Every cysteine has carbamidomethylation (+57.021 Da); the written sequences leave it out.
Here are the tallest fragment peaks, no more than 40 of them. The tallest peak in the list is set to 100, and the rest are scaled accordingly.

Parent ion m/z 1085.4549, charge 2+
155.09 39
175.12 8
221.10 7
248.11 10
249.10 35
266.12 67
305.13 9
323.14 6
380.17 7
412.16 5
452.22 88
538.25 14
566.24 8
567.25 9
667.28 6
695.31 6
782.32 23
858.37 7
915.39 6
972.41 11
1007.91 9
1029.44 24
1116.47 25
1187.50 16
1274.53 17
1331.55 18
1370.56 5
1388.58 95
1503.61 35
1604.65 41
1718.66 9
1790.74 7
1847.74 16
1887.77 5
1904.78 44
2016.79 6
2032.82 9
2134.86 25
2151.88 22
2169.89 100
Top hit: HQGGWTDGGSASGGGYQDGGYR 99%
Modifications: none
Molecular formula: C90H124N30O34
Matched intensity: 88%
Species: Rattus norvegicus
Stretches of unproven order: G19-Y21
Fragment ions:
175.12: y1 +R
452.22: y4 +GGY
567.25: y5 +D
695.31: y6 +Q
858.37: y7 +Y
915.39: y8 +G
972.41: y9 +G
1029.44: y10 +G
1116.47: y11 +S
1187.50: y12 +A
1274.53: y13 +S
1331.55: y14 +G
1388.58: y15 +G
1503.61: y16 +D
1604.65: y17 +T
1790.74: y18 +W
1847.74: y19 +G
1904.78: y20 +G
2032.82: y21 +Q
266.12: b2 +HQ
323.14: b3 +G
380.17: b4 +G
566.24: b5 +W
667.28: b6 +T
782.32: b7 +D
1718.66: b18
1370.56: y15-H2O
1007.91: y21-H2O++
248.11: b2-H2O
249.10: b2-NH3
305.13: b3-H2O
538.25: a5
2169.89: parent

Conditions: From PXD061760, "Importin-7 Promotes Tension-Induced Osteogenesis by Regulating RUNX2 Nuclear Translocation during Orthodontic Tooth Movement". This one is from Rattus norvegicus. Conditions of this sample: material: bone marrow mesenchymal stem cells (lysate); pull-down: anti-IPO7 antibody; extract: immunoprecipitate. Proteolysis: trypsin. MS instrument: Q Exactive. Note that fragments of known charge are reported as if singly charged.